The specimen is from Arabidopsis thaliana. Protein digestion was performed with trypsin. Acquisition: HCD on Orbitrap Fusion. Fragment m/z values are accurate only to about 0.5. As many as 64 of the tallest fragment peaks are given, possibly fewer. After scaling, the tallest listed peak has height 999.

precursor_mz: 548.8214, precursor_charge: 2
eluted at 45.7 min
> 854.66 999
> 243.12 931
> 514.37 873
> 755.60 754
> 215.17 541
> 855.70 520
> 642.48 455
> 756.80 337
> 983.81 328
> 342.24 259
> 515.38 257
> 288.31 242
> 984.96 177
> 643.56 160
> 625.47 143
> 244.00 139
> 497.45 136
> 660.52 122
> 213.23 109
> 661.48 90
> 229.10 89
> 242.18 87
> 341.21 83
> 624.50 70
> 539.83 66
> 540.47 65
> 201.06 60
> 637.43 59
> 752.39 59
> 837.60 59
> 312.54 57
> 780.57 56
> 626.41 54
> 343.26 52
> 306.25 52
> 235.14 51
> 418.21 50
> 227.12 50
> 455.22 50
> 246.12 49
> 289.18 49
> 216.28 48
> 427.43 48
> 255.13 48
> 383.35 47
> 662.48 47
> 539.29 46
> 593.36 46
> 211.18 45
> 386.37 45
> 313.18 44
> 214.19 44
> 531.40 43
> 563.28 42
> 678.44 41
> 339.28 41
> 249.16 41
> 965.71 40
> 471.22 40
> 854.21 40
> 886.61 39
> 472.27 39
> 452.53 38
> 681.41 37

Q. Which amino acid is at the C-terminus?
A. Arginine (R).

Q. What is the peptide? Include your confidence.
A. IEVLQPEIR
Confidence in the match: confident, 99%

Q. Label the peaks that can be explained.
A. 288.31: y2, 514.37: y4, 642.48: y5, 755.60: y6, 854.66: y7, 983.81: y8, 243.12: b2, 342.24: b3, 497.45: y4-NH3, 624.50: y5-H2O, 625.47: y5-NH3, 837.60: y7-NH3, 965.71: y8-H2O, 215.17: a2, 515.38: y4 M+1, 626.41: y5-NH3 M+1, 643.56: y5 M+1, 855.70: y7 M+1, 984.96: y8 M+1

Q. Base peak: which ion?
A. The identity of the m/z 854.66 peak is y7: the last 7 residues (VLQPEIR), charge 1+.

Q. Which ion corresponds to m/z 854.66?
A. For m/z 854.66, the assignment is y7: the last 7 residues (VLQPEIR), charge 1+.

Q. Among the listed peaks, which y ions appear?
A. y2, y4, y5, y6, y7 and y8.